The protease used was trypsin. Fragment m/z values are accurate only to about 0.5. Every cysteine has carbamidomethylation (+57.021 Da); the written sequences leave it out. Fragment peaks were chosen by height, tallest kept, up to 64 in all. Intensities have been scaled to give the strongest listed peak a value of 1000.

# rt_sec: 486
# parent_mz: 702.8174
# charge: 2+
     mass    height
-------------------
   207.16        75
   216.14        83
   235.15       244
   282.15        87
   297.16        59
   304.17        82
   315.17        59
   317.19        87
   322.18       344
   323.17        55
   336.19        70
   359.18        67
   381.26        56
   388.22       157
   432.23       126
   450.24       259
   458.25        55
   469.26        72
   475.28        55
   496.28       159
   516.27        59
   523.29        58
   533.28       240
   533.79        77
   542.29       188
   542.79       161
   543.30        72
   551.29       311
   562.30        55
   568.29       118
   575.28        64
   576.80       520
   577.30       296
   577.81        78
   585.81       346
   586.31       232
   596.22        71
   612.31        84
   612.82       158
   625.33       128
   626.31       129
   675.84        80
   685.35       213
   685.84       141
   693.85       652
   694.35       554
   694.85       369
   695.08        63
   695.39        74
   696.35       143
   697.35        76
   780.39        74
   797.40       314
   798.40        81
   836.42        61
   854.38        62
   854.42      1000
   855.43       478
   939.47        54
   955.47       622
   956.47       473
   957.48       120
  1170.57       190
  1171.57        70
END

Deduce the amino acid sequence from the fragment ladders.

Precursor: m/z 702.8174; charge: 2+; neutral mass: 1403.620 Da.

The y ladder begins at 19.018 (water plus a proton) and is read from the C-terminus:
y 381.26: +362.24 = a stretch that the mass alone does not identify
y 496.28: +115.02 = D
y 625.33: +129.05 = E
y 696.35: +71.02 = A
y 797.40: +101.05 = T
y 854.42: +57.02 = G
y 955.47: +101.05 = T
y 1170.57: +215.10 = a gap that could be K/Q + S, or N + T
MH+ minus the last y ion: 234.06 = a gap that could be A + Y, or F + S, or H + P, or M(+15.99) + S

b series | from N-terminus | start H+ (1.007):
b2 235.15: +234.14 = a gap that could be A + Y, or F + S, or H + P, or M(+15.99) + S
b3 322.18: +87.03 = S
b4 450.24: +128.06 = K/Q
b5 551.29: +101.05 = T

The steps fix [234.14 Da]S(K/Q)TGTAED[362.24 Da], where a mass stands for residues that they leave open.

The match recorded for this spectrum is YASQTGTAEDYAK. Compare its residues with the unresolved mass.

- YA: calculated 234.100, observed 234.14
- YAK: calculated 362.195, observed 362.24
Calculated mass 1403.620 Da; observed 1403.620 Da.

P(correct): 99%
Fragment ions: y8 at 854.42; precursor-H2O(2+) at 693.85; y9 at 955.47; y8 13C at 855.43; y9 13C at 956.47; y11(2+) at 585.81; b3 at 322.18; y7 at 797.40; b5 at 551.29; b4 at 450.24; b2 at 235.15; b5-H2O at 533.28; y11 at 1170.57; y10(2+) at 542.29; y4 at 496.28; y6 at 696.35; y5 at 625.33; b4-H2O at 432.23; y12-H2O(2+) at 612.31; b3-H2O at 304.17; y7 13C at 798.40; y6 13C at 697.35; a2 at 207.16; y9-H2O(2+) at 469.26; y11 13C at 1171.57; y8-H2O at 836.42; a5 at 523.29; y3 at 381.26